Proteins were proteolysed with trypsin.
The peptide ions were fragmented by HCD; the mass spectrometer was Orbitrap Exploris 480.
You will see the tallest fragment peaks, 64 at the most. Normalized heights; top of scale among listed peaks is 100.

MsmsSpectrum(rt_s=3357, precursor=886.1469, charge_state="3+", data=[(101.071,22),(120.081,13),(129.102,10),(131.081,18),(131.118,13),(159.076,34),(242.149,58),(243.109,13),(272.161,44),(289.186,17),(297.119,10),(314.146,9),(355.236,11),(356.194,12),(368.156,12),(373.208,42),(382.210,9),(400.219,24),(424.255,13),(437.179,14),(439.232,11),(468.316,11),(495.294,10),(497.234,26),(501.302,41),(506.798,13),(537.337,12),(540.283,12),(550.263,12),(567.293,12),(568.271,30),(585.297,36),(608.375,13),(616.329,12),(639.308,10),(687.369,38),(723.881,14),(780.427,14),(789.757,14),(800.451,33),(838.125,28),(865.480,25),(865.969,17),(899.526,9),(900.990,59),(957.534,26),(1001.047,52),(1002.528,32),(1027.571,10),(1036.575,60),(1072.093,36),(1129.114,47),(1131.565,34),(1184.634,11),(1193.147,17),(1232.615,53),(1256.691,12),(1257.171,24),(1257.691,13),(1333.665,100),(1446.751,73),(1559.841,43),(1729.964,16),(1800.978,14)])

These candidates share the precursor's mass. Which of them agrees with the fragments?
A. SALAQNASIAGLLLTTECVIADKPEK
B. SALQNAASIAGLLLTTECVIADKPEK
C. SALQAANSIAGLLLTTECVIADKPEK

Candidate B, SALQNAASIAGLLLTTECVIADKPEK. The matched b and y ions number 25 for A, 28 for B and 25 for C.

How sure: confident, 99%
Fragment matches:
373.208,y3
501.302,y4
616.329,y5
687.369,y6
800.451,y7
899.526,y8
1002.528,y9
1131.565,y10
1232.615,y11
1333.665,y12
1446.751,y13
723.881,y13++
1559.841,y14
780.427,y14++
1729.964,y16
865.480,y16++
1800.978,y17
900.990,y17++
957.534,y18++
1001.047,y19++
1036.575,y20++
1072.093,y21++
1129.114,y22++
1193.147,y23++
159.076,b2
272.161,b3
400.219,b4
585.297,b6
129.102,y1-H2O
242.149,y4-H2O++
1027.571,y20-H2O++
1184.634,y23-NH3++
382.210,b4-H2O
497.234,b5-NH3
567.293,b6-H2O
568.271,b6-NH3
639.308,b7-NH3
131.081,a2
243.109,int. QN
314.146,int. QNA
355.236,int. IAGL
356.194,int. LQN
101.071,imm Q